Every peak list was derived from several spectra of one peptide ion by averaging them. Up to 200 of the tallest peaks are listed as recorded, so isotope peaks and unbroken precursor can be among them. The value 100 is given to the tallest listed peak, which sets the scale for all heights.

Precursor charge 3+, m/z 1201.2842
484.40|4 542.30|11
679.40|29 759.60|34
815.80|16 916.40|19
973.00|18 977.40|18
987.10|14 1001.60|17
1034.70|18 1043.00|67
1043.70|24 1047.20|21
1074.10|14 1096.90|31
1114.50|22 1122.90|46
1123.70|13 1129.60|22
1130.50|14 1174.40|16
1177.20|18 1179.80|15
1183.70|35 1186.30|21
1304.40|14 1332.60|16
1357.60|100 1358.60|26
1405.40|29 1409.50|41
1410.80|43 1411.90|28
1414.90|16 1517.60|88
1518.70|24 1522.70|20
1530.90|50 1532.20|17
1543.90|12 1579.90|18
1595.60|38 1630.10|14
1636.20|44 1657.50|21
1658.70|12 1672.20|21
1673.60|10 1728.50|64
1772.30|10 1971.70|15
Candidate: SLLVEPEGLENEVTFNSLLC[+57.0215]PMGAEVSELIALK
Posterior probability: 0.90
Modifications: carbamidomethylation on C20
Formula: C159H261N37O53S2
Calculated monoisotopic mass: 3600.8307 Da
Matched intensity: 68%
Bonds covered: 16 of 32
Protein match: Alpha-2-macroglobulin (A2m, P06238)
Location: 900-932
Organism: Rattus norvegicus
Residues whose order the peaks leave open: S1-V4, P6-L9, E10-V13, T14-F15, S17-L18, P21-M22, G23-A24, E25-V26, S27-L29
Labelled peaks: y(13) 1357.60, y(14) 1517.60, b(19)++ 1043.00, b(32)++ 1728.50, y(28)++ 1530.90, b(20)++ 1122.90, b(30)++ 1636.20, b(13) 1409.50, y(29)++ 1595.60, y(14)++ 759.60, y(20)++ 1096.90, y(13)++ 679.40, y(13) M+1 1358.60, y(14) M+1 1518.70, y(11) 1129.60, b(31)++ 1672.20, b(15) 1657.50, y(17)++ 916.40, b(18)-H2O++ 977.40, y(18)++ 973.00, b(29)++ 1579.90, y(9) 1001.60, y(15)++ 815.80, b(26)++ 1414.90, y(24)++ 1332.60, b(18) 1971.70, y(11) M+1 1130.50, b(15) M+1 1658.70, b(5) 542.30

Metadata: The sample was sourced from Rattus norvegicus. Spectra were acquired by CID fragmentation. Fragment tolerance: 0.5 m/z.